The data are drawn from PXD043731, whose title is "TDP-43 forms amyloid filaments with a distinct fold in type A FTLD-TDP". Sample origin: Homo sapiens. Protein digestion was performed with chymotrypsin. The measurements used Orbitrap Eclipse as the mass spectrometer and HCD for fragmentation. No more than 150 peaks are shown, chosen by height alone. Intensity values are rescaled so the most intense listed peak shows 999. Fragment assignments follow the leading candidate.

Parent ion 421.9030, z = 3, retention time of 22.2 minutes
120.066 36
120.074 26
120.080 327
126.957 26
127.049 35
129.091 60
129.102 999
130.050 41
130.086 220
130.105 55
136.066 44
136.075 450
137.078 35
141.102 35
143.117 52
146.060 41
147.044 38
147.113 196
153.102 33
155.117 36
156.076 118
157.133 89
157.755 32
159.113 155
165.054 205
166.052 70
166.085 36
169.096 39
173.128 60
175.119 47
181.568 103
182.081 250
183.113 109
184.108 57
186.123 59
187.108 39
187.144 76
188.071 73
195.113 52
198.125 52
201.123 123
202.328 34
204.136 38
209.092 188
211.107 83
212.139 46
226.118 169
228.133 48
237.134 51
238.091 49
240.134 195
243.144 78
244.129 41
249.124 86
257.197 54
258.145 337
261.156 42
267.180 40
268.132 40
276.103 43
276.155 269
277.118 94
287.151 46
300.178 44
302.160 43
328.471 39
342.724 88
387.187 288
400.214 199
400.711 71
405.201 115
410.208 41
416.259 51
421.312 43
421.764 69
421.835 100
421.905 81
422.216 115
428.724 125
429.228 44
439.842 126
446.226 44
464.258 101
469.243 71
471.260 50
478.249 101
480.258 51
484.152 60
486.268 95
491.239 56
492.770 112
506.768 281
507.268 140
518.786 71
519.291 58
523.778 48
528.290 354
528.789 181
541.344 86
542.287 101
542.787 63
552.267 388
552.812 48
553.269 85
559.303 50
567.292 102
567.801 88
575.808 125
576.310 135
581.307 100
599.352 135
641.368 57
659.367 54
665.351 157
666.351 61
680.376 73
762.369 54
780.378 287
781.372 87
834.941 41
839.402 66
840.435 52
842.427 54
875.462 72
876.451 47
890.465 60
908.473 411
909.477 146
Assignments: 147.11 y1; 276.16 y2; 405.20 y3; 552.27 y4; 665.35 y5; 780.38 y6; 908.47 y7; 518.79 y8^2+; 575.81 y9^2+; 228.13 b2; 599.35 b5; 300.18 b5^2+; 559.30 b9^2+; 129.10 y1-H2O; 130.09 y1-NH3; 258.15 y2-H2O; 387.19 y3-H2O; 762.37 y6-H2O; 890.47 y7-H2O; 446.23 y7-NH3^2+; 567.29 y9-NH3^2+; 211.11 b2-NH3; 486.27 b8-NH3^2+; 421.91 p^3+; 120.08 F immonium; 130.11 y1-H2O M+1; 519.29 y8^2+ M+1; 553.27 y4 M+1; 576.31 y9^2+ M+1; 666.35 y5 M+1; 909.48 y7 M+1
What it could be:
  LNKKDIFEEK	0.50
  LNKKDLFEEK	0.50